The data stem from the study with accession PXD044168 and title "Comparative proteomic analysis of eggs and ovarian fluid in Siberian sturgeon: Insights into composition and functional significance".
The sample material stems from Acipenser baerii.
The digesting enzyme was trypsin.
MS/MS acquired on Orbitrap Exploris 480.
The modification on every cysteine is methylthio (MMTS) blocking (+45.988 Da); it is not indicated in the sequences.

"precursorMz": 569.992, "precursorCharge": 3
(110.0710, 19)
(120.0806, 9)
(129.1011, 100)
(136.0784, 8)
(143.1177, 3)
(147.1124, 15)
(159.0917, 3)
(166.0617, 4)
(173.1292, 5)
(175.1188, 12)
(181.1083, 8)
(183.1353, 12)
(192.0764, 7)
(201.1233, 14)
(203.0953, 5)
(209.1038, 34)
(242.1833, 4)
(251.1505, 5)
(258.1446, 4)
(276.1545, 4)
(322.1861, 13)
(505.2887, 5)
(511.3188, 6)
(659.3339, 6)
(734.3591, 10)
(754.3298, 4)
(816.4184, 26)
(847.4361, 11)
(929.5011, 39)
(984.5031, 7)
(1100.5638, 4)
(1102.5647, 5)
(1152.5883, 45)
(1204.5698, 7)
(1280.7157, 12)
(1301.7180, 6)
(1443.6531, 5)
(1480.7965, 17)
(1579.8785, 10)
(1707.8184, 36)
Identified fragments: y1 +K (147.1124), y2 +E (276.1545), y6 (734.3591), y7 +I (847.4361), y8 +H (984.5031), y10 +PA (1152.5883), y13 +SLK (1480.7965), y14 +V (1579.8785), y1-18 (129.1011), y2-18 (258.1446), b12-18 (1301.7180), int(AHI) (322.1861), Imm-H (110.0710)
Match: KVSLKPAHIEESLEK
ID confidence: 0.99
Also possible: nothing close
Modifications: none
Theoretical neutral mass: 1706.9567 Da
Explained intensity: 48%
Bonds covered: 8 of 14
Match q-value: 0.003
Order not shown by the fragments: S3-K5, P6-A7, E10-L13